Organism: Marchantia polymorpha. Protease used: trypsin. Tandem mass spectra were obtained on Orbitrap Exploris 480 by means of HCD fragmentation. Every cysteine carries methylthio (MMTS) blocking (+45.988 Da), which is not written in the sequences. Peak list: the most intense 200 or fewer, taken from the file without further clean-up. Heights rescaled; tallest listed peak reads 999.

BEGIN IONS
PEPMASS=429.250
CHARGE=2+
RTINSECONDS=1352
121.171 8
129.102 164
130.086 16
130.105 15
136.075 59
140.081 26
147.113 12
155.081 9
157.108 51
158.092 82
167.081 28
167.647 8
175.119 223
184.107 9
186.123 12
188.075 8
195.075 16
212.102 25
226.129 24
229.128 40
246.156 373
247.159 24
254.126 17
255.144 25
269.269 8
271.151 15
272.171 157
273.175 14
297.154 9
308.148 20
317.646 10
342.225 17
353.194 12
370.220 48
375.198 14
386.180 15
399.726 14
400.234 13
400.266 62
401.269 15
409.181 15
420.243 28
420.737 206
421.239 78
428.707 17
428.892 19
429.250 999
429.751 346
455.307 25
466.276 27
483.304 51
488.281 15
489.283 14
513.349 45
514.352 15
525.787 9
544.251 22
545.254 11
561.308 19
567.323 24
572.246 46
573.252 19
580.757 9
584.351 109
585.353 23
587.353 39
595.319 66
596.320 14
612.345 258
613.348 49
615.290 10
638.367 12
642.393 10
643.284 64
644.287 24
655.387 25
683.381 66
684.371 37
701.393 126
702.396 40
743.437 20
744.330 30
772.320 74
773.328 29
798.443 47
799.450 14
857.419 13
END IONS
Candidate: RNVLEAR (99%)
Elemental formula: C35H64N14O11 | Monoisotopic mass: 856.4879 Da | Explained intensity: 71% | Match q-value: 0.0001 | Measured neutral mass: 856.485 Da
Identified fragments: precursor^2+ at 429.25; y2 at 246.16; precursor^2+ iso1 at 429.75; b5 at 612.35; y1 at 175.12; precursor-NH3^2+ at 420.74; y6 at 701.39; a5 at 584.35; y1-NH3 at 158.09; precursor-NH3^2+ iso1 at 421.24; b6 at 683.38; b5-NH3 at 595.32; y1-H2O at 157.11; b4 at 483.30; b5 iso1 at 613.35; b3 at 370.22; y2-NH3 at 229.13; y6 iso1 at 702.40; y5 at 587.35; y6-NH3 at 684.37; precursor-H2O^2+ at 420.24; b4-NH3 at 466.28; a6 at 655.39; a4 at 455.31; y2 iso1 at 247.16; a5 iso1 at 585.35; b2-NH3 at 254.13; a3 at 342.23; b2 at 271.15; y4 at 488.28; y3 at 375.20; b5-NH3 iso1 at 596.32; b3-NH3 at 353.19